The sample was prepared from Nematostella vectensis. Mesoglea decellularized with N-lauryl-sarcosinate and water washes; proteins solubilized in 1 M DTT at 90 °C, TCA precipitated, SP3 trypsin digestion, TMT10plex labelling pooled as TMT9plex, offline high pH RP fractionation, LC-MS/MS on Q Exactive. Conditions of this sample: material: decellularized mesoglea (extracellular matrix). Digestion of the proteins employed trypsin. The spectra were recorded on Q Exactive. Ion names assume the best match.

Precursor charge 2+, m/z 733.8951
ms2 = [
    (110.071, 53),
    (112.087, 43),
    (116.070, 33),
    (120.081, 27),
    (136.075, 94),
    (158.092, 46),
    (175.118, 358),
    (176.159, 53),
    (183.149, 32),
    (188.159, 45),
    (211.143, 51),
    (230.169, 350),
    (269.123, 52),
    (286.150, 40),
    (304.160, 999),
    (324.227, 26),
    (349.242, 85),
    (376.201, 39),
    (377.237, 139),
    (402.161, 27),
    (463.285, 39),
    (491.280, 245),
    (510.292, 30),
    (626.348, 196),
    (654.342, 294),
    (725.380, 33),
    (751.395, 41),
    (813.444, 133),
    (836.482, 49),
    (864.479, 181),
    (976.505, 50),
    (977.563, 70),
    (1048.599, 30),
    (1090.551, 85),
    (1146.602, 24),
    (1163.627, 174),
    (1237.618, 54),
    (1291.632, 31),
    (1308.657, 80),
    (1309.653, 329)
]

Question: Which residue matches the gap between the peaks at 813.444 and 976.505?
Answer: With a residue mass of 163.063, tyrosine (Y) matches the gap of 163.061.

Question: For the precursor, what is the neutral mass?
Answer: Neutral mass: 1465.776 Da; formula: (m/z − 1.00728) × 2.

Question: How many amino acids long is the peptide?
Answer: Peptide length = 10 residues.

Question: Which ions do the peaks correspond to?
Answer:
- y1, 175.12
- y2, 304.16
- y7, 813.44
- y8, 976.51
- y9, 1090.55
- b1, 377.24
- b2, 491.28
- b3, 654.34
- b4, 751.40
- b5, 864.48
- b6, 977.56
- b7, 1048.60
- b8, 1163.63
- y1-NH3, 158.09
- y2-H2O, 286.15
- y3-NH3, 402.16
- b8-NH3, 1146.60
- a1, 349.24
- a2, 463.29
- a3, 626.35
- a5, 836.48
- prec-NH3^2, 725.38
- int. PI-CO, 183.15
- int. PI, 211.14
- int. PII, 324.23
- int. PIIAD, 510.29
- imm(R-NH3), 112.09
- imm(F), 120.08
- imm(Y), 136.08
- intact tag, 230.17

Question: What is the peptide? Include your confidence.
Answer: (tmt)-FNYPIIADER, 0.99

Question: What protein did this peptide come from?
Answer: Thioredoxin domain-containing protein (NEMVEDRAFT_v1g234225, A7RMT9), residues 97 to 106.

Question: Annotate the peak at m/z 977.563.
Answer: It is b6 at m/z 977.563: the first 6 residues (FNYPII), charge 1+.